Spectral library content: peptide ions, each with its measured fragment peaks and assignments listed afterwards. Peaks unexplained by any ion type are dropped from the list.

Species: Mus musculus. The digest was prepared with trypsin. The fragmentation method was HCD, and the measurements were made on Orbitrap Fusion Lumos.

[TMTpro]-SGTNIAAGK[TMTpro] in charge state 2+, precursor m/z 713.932
#1 Masse 305.214 Int. 433 [whole tag]
#2 Masse 392.247 Int. 403 [b1]
#3 Masse 451.320 Int. 467 [y1]
#4 Masse 508.341 Int. 933 [y2]
#5 Masse 550.319 Int. 276 [b3]
#6 Masse 579.379 Int. 675 [y3]
#7 Masse 650.417 Int. 943 [y4]
#8 Masse 664.359 Int. 959 [b4]
#9 Masse 704.926 Int. 213 [p-H2O++]
#10 Masse 749.451 Int. 531 [a5]
#11 Masse 763.500 Int. 293 [y5]
#12 Masse 777.443 Int. 999 [b5]
#13 Masse 848.480 Int. 865 [b6]
#14 Masse 877.542 Int. 210 [y6]
#15 Masse 919.516 Int. 544 [b7]
#16 Masse 976.534 Int. 145 [b8]
#17 Masse 1035.613 Int. 388 [y8]
Match confidence: 0.99

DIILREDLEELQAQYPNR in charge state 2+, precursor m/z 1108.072
#1 Masse 112.087 Int. 146 [immonium R-NH3]
#2 Masse 136.075 Int. 183 [immonium Y]
#3 Masse 158.093 Int. 133 [y1-NH3]
#4 Masse 175.119 Int. 542 [y1]
#5 Masse 199.180 Int. 196 [internal II-CO]
#6 Masse 201.123 Int. 654 [a2]
#7 Masse 212.103 Int. 167 [internal PN]
#8 Masse 227.176 Int. 181 [internal II]
#9 Masse 229.119 Int. 742 [b2]
#10 Masse 272.135 Int. 295 [y2-NH3]
#11 Masse 342.201 Int. 641 [b3]
#12 Masse 369.188 Int. 999 [y3-NH3]
#13 Masse 386.214 Int. 554 [y3]
#14 Masse 532.253 Int. 274 [y4-NH3]
#15 Masse 549.278 Int. 201 [y4]
#16 Masse 611.390 Int. 143 [b5]
#17 Masse 677.340 Int. 205 [y5]
#18 Masse 723.404 Int. 209 [b6-NH3]
#19 Masse 740.431 Int. 398 [b6]
#20 Masse 748.375 Int. 246 [y6]
#21 Masse 838.427 Int. 181 [b7-NH3]
#22 Masse 855.456 Int. 968 [b7]
#23 Masse 876.430 Int. 286 [y7]
#24 Masse 989.517 Int. 448 [y8]
#25 Masse 1050.555 Int. 241 [y17++]
#26 Masse 1099.568 Int. 321 [p-NH3++]
#27 Masse 1118.558 Int. 158 [y9]
#28 Masse 1226.624 Int. 578 [b10]
#29 Masse 1247.609 Int. 188 [y10]
#30 Masse 1360.681 Int. 340 [y11]
Match confidence: 0.99

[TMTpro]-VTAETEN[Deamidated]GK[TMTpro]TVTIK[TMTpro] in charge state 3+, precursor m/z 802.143
#1 Masse 305.215 Int. 628 [whole tag]
#2 Masse 376.289 Int. 416 [a1]
#3 Masse 404.283 Int. 999 [b1]
#4 Masse 451.321 Int. 993 [y1]
#5 Masse 505.331 Int. 328 [b2]
#6 Masse 564.405 Int. 318 [y2]
#7 Masse 576.369 Int. 254 [b3]
#8 Masse 665.453 Int. 676 [y3]
#9 Masse 677.951 Int. 567 [y7++]
#10 Masse 705.410 Int. 370 [b4]
#11 Masse 735.467 Int. 79 [y8++]
#12 Masse 764.522 Int. 214 [y4]
#13 Masse 770.430 Int. 240 [b9++]
#14 Masse 796.475 Int. 204 [p-NH3+++]
#15 Masse 806.457 Int. 144 [b5]
#16 Masse 811.953 Int. 98 [b10-H2O++]
#17 Masse 820.957 Int. 172 [b10++]
#18 Masse 850.512 Int. 90 [y10++]
#19 Masse 865.571 Int. 353 [y5]
#20 Masse 870.487 Int. 105 [b11++]
#21 Masse 912.007 Int. 71 [b12-H2O++]
#22 Masse 912.511 Int. 94 [b12-NH3++]
#23 Masse 921.014 Int. 189 [b12++]
#24 Masse 935.507 Int. 131 [b6]
#25 Masse 968.549 Int. 93 [b13-H2O++]
#26 Masse 977.558 Int. 72 [b13++]
#27 Masse 978.061 Int. 101 [b13++ isotope]
#28 Masse 1001.064 Int. 167 [y13++]
#29 Masse 1050.526 Int. 606 [b7]
#30 Masse 1107.548 Int. 70 [b8]
#31 Masse 1354.908 Int. 66 [y7]
Match confidence: 0.99

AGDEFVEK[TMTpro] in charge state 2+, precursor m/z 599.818
#1 Masse 120.081 Int. 89 [immonium F]
#2 Masse 173.056 Int. 58 [internal GD]
#3 Masse 219.149 Int. 85 [internal FV-CO]
#4 Masse 244.093 Int. 357 [b3]
#5 Masse 245.077 Int. 209 [internal DE]
#6 Masse 247.144 Int. 36 [internal FV]
#7 Masse 249.124 Int. 60 [internal EF-CO]
#8 Masse 259.108 Int. 42 [internal EF-H2O]
#9 Masse 277.119 Int. 101 [internal EF]
#10 Masse 302.099 Int. 101 [internal GDE]
#11 Masse 305.215 Int. 69 [whole tag]
#12 Masse 345.140 Int. 73 [a4]
#13 Masse 355.125 Int. 80 [b4-H2O]
#14 Masse 373.136 Int. 144 [b4]
#15 Masse 392.146 Int. 87 [internal DEF]
#16 Masse 449.167 Int. 50 [internal GDEF]
#17 Masse 451.321 Int. 576 [y1]
#18 Masse 492.210 Int. 87 [a5]
#19 Masse 502.195 Int. 41 [b5-H2O]
#20 Masse 520.205 Int. 68 [b5]
#21 Masse 562.353 Int. 159 [y2-H2O]
#22 Masse 580.364 Int. 999 [y2]
#23 Masse 679.432 Int. 644 [y3]
#24 Masse 826.501 Int. 238 [y4]
Match confidence: 0.99